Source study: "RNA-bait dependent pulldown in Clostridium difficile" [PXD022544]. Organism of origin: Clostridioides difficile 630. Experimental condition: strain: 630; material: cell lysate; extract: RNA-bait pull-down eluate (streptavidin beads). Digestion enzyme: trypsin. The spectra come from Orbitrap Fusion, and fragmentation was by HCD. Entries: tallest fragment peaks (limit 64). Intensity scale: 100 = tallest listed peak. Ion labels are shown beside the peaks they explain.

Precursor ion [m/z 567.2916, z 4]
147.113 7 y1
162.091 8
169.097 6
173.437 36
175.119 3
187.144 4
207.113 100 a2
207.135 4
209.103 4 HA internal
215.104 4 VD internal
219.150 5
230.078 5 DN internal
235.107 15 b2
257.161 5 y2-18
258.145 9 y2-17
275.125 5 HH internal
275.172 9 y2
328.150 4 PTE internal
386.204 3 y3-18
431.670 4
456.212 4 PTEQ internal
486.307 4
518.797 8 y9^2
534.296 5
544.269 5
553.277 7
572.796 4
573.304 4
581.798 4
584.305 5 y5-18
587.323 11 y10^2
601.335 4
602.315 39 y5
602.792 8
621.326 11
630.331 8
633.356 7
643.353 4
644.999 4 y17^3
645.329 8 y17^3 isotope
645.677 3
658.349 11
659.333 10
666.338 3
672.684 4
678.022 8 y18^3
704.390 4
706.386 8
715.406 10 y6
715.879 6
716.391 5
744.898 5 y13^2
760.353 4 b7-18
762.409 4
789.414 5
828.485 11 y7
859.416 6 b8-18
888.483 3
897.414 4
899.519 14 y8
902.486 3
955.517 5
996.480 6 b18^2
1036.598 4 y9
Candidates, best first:
1. SFVDNSKVTDHHAIIPTEQK [99%]
Mods: none
Molecular formula: C99H156N28O33
Calculated monoisotopic mass: 2265.1390 Da
Precursor error: -0.7 ppm
Cleavages seen: 11 of 19
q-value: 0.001
Organism: Clostridioides difficile
Measured neutral mass: 2265.137 Da
Order not fixed by the main ion series: S1-F2, D4-K7, V8-D10, P16-E18